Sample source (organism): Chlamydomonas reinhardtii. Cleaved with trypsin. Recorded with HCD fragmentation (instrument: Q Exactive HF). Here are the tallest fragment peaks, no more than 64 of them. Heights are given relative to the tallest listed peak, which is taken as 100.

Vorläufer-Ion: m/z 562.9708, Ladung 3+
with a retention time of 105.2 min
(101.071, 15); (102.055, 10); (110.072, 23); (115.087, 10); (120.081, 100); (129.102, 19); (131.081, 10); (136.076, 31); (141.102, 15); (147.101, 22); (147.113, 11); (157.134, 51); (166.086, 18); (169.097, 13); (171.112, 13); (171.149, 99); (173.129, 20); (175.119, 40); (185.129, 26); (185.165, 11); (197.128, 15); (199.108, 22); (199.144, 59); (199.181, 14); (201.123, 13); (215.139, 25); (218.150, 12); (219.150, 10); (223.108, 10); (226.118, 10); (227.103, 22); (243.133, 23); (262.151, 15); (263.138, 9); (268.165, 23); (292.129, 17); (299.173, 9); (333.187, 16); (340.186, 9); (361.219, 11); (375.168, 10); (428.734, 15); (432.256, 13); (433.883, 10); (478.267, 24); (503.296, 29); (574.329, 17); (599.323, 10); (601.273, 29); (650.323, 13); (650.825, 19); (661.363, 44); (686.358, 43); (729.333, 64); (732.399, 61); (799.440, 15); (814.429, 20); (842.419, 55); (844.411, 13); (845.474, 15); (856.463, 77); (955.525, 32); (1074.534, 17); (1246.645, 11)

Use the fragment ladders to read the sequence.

The precursor at m/z 562.9708, charge 3+, has a neutral mass of 1685.891 Da.

From a start of water plus a proton (19.018), the y ions read from the C-terminal end:
y1 175.119: +156.101 = R
y2 262.151: +87.032 = S
y3 333.187: +71.036 = A
y4 432.256: +99.069 = V
y5 503.296: +71.040 = A
y6 574.329: +71.033 = A
y7 661.363: +87.034 = S
y8 732.399: +71.036 = A
Remaining mass between the last y ion and MH+: 954.50 = residues left unassigned

b ladder from the N-terminus, baseline proton = 1.007:
b ion 601.273: +600.266 = residues left unassigned
b ion 729.333: +128.060 = Q
b ion 842.419: +113.086 = L/I

Given the precursor mass, the b ion at 842.419 and the y ion at 732.399 break bonds that are 113.09 apart: L/I

The steps fix <gap 600.266>QLLASAAVASR, where a mass stands for residues that they leave open. Read L as L or I.

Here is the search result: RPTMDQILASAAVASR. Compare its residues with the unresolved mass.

RPTMD weighs 600.269, for the gap of 600.266.
Total: 1685.888 Da calculated, 1685.891 Da from the precursor.

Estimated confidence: high, 99%
Fragment ions: imm. Q (101.071), y(1) (175.119), y(2) (262.151), y(3) (333.187), y(4) (432.256), y(5) (503.296), y(6) (574.329), b(5) (601.273), y(7) (661.363), b(6) (729.333), y(8) (732.399), b(7) (842.419)